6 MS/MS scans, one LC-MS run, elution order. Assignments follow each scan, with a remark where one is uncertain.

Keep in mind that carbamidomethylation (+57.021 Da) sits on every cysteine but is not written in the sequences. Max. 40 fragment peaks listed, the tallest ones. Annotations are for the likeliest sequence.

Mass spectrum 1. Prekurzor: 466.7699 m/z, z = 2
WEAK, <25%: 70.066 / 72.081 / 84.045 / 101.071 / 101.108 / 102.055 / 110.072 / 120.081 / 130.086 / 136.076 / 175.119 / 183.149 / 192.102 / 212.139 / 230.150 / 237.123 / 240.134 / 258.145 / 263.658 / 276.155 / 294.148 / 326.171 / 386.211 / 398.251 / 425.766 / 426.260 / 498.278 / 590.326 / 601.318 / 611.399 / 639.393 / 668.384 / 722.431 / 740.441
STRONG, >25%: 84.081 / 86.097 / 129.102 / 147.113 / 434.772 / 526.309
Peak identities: 84.045 = imm Q-NH3, 84.081 = imm K-NH3, 86.097 = imm L/I, 101.071 = imm Q, 101.108 = imm K, 129.102 = y1-H2O, 130.086 = y1-NH3, 147.113 = y1, 230.150 = y2-CH4SO, 263.658 = b4++, 294.148 = y2, 398.251 = b3, 434.772 = precursor-CH4SO++, 526.309 = b4, 611.399 = a5, 639.393 = b5, 722.431 = b6-CH4SO
Candidate: RQIQIM(+15.99)K [0.70]

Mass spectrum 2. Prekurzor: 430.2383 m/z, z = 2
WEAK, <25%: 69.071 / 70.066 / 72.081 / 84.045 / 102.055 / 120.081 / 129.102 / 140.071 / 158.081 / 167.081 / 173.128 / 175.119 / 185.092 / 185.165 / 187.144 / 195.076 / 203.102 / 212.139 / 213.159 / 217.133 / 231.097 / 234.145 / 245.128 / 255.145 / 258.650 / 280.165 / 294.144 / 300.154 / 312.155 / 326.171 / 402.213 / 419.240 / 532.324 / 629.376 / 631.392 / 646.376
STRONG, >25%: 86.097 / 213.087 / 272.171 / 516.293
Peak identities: 70.066 = imm P, 84.045 = imm E-H2O, 86.097 = imm L/I, 102.055 = a1, 120.081 = imm F, 175.119 = y1, 203.102 = a2, 213.087 = b2-H2O, 217.133 = PF-CO internal, 231.097 = b2, 245.128 = PF internal, 255.145 = y2-NH3, 258.650 = y4++, 272.171 = y2, 326.171 = b3-H2O, 402.213 = y3-NH3, 419.240 = y3, 516.293 = y4, 629.376 = y5
Candidate: ETIPFPR [0.85]
Chemical formula: C40H62N10O11; Intensity explained: 77%; Backbone bonds with an ion: 5 of 6; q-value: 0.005; Residues the ladder does not order: E1-T2

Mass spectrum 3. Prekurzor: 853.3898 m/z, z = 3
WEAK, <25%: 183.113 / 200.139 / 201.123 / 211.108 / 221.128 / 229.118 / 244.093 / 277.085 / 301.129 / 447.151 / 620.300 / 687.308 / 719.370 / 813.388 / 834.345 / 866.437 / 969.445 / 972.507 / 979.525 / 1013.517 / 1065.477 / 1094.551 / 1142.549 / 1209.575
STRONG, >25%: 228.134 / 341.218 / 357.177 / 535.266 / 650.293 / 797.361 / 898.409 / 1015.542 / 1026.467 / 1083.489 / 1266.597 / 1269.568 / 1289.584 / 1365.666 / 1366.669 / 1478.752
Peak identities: none
Candidate: unknown
Seems to contain ions of: VQLVGDDLFVTNTER, charge 2, m/z 853.44; its peaks: 228.134 = b2, 341.218 = b3, 620.300 = y5, 719.370 = y6, 866.437 = y7, 979.525 = y8, 1094.551 = y9, 1209.575 = y10, 1266.597 = y11, 1365.666 = y12, 1478.752 = y13

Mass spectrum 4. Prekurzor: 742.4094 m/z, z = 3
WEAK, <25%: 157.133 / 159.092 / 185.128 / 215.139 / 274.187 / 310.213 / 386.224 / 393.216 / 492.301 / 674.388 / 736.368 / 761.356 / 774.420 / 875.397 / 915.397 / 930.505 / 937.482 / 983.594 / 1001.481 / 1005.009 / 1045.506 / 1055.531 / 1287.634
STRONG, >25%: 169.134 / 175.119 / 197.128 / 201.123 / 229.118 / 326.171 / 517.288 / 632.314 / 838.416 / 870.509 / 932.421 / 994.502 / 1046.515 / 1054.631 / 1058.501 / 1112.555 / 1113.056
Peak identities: none
Candidate: unassigned

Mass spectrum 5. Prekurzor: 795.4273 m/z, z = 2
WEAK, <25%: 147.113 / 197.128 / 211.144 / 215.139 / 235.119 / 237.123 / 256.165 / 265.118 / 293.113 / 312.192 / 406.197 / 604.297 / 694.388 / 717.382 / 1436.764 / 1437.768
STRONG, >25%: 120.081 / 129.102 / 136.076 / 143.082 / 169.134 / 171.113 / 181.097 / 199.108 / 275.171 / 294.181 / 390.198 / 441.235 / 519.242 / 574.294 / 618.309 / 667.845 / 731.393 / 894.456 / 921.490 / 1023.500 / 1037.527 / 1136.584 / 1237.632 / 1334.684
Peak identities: none
Candidate: no peptide assigned

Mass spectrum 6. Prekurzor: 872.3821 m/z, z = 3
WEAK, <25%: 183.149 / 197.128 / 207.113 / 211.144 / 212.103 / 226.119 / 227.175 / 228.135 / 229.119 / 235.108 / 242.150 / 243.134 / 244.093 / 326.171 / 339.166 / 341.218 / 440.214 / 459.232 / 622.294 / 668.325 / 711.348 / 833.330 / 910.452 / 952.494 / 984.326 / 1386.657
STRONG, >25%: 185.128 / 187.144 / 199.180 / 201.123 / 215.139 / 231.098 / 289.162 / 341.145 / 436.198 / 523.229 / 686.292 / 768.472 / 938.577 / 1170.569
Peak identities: none
Candidate: no reliable match

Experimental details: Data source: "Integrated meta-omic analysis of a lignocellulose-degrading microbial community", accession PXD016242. Sample conditions: organism: SEM1b microbial consortium (Ruminiclostridium thermocellum, Coprothermobacter proteolyticus, Methanothermobacter thermautotrophicus and others); material: cells from culture; medium: spruce cellulose medium; time: 23 h. Enzyme used for proteolysis: trypsin. Instrument and fragmentation method: Q Exactive, HCD.